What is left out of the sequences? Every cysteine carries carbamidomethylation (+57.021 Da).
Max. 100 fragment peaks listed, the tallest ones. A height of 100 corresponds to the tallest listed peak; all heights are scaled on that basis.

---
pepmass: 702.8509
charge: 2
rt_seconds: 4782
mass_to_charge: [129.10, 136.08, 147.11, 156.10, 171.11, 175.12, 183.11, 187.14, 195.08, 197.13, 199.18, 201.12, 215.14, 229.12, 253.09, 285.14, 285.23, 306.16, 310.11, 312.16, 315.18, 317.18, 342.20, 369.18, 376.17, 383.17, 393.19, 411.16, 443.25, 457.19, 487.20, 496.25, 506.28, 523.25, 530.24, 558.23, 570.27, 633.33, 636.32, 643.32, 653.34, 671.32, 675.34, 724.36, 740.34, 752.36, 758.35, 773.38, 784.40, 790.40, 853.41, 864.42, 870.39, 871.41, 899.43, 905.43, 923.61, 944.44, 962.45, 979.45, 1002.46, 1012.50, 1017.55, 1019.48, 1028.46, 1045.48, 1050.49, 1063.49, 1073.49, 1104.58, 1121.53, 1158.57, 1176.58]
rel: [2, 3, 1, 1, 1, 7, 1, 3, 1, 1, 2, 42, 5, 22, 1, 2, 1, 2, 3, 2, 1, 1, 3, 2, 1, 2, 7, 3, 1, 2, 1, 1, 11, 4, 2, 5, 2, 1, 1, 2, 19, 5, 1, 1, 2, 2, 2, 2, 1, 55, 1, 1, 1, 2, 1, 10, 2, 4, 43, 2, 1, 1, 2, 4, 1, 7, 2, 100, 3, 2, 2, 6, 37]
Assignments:
175.12 y1+
187.14 internal IT-CO
197.13 internal IT-H2O
201.12 a2+
215.14 internal IT
229.12 b2+
253.09 internal DH
285.14 internal HF
306.16 y2+
310.11 internal GDH
342.20 b3+
376.17 y3-NH3+
393.19 y3+
411.16 internal TGDH
443.25 b4+
457.19 internal GDHF
506.28 y4+
523.25 y9-H2O++
636.32 y5-NH3+
653.34 y5+
724.36 a7+
752.36 b7+
773.38 y6-NH3+
790.40 y6+
899.43 b8+
905.43 y7+
944.44 y8-H2O+
962.45 y8+
1012.50 b9+
1045.48 y9-H2O+
1063.49 y9+
1158.57 y10-H2O+
1176.58 y10+
Peptide call: DIITGDHFLSMR
Estimated confidence: secure
Error: +0.4 ppm; Backbone bonds with an ion: 10 of 11; Precursor neutral mass: 1403.687 Da

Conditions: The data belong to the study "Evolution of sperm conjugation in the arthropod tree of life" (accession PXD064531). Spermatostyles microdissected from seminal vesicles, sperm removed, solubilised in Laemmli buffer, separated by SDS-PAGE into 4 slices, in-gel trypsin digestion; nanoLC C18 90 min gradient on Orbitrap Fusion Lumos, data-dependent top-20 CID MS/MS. The sample: organism: Cuerna striata; material: spermatostyles (pooled from several males); extract: SDS-PAGE gel slice, in-gel tryptic digest; fraction: gel slice 3. Digestion enzyme: trypsin. Analysis was carried out on Orbitrap Fusion Lumos.